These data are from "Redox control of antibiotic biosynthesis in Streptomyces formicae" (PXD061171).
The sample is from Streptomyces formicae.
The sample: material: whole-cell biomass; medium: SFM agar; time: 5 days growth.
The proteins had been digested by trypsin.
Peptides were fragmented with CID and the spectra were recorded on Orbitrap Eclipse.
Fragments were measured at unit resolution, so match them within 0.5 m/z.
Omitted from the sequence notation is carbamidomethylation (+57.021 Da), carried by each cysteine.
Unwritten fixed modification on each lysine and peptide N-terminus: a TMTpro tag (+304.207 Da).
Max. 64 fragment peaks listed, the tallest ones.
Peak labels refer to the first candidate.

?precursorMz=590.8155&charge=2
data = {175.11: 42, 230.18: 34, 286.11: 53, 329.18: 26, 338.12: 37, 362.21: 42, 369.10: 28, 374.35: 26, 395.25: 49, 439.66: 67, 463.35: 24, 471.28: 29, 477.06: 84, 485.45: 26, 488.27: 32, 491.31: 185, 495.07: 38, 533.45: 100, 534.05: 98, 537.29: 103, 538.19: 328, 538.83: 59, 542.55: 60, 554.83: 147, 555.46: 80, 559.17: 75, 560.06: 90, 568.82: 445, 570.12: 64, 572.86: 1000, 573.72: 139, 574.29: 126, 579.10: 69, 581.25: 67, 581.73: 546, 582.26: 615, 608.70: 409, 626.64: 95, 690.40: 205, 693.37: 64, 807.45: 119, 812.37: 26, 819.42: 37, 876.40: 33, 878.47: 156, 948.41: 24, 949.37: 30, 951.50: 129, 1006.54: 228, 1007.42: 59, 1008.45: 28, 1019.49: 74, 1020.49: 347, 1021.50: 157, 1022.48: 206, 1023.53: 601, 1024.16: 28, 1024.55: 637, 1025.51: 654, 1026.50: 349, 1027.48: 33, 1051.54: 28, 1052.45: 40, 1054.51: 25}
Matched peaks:
y1 +R: 175.11
y3 +AQ: 374.35
y4 +N: 488.27
y6 +TT: 690.40
y7 +E: 819.42
b1 +G: 362.21
b2 +E: 491.31
b4 +TT: 693.37
b5 +N: 807.45
b6 +A: 878.47
b7 +Q: 1006.54
y4-NH3: 471.28
b3-H2O: 574.29
a2: 463.35
precursor-H2O 2+: 582.26
b7 M+1: 1007.42
Best match: GETTNAQR
Confidence: very high
Monoisotopic mass: 1179.6169 Da | Explained intensity: 20% | Bond coverage: 6 of 7 | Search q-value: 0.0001 | Species: Streptomyces formicae | Stretches of unproven order: none